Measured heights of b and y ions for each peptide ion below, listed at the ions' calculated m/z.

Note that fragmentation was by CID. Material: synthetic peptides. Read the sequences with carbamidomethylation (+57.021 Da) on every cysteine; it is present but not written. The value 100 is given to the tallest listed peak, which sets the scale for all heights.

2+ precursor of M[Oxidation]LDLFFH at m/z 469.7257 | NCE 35
mz:791.409 int:9 [y6]
mz:783.375 int:5 [b6]
mz:678.325 int:100 [y5]
mz:636.306 int:7 [b5]
mz:563.298 int:27 [y4]
mz:489.238 int:9 [b4]
mz:450.214 int:31 [y3]
mz:396.208 int:2 [y6^2]
mz:376.154 int:21 [b3]
mz:339.666 int:3 [y5^2]
mz:303.145 int:25 [y2]
mz:261.127 int:33 [b2]
mz:156.077 int:10 [y1]

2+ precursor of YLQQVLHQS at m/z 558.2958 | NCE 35
mz:952.521 int:4 [y8]
mz:882.483 int:23 [b7]
mz:839.437 int:70 [y7]
mz:745.424 int:75 [b6]
mz:711.378 int:52 [y6]
mz:632.340 int:48 [b5]
mz:583.320 int:38 [y5]
mz:533.272 int:18 [b4]
mz:505.775 int:70 [b8^2]
mz:484.251 int:77 [y4]
mz:476.764 int:14 [y8^2]
mz:441.745 int:67 [b7^2]
mz:420.222 int:53 [y7^2]
mz:405.213 int:24 [b3]
mz:371.167 int:100 [y3]
mz:356.193 int:15 [y6^2]
mz:277.155 int:29 [b2]
mz:242.629 int:5 [y4^2]
mz:234.108 int:10 [y2]

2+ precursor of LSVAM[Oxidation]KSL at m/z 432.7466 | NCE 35
mz:751.402 int:28 [y7]
mz:733.391 int:27 [b7]
mz:664.370 int:100 [y6]
mz:646.359 int:15 [b6]
mz:565.301 int:78 [y5]
mz:518.264 int:7 [b5]
mz:494.264 int:20 [y4]
mz:376.205 int:12 [y7^2]
mz:371.229 int:11 [b4]
mz:367.199 int:22 [b7^2]
mz:347.229 int:9 [y3]
mz:332.689 int:47 [y6^2]
mz:300.192 int:7 [b3]
mz:283.154 int:4 [y5^2]
mz:219.134 int:9 [y2]
mz:201.123 int:42 [b2]
mz:132.102 int:5 [y1]

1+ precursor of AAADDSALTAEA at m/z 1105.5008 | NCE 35
mz:1016.453 int:100 [b11]
mz:963.427 int:4 [y10]
mz:887.411 int:46 [b10]
mz:816.373 int:29 [b9]
mz:715.326 int:22 [b8]
mz:662.336 int:3 [y7]
mz:602.242 int:5 [b7]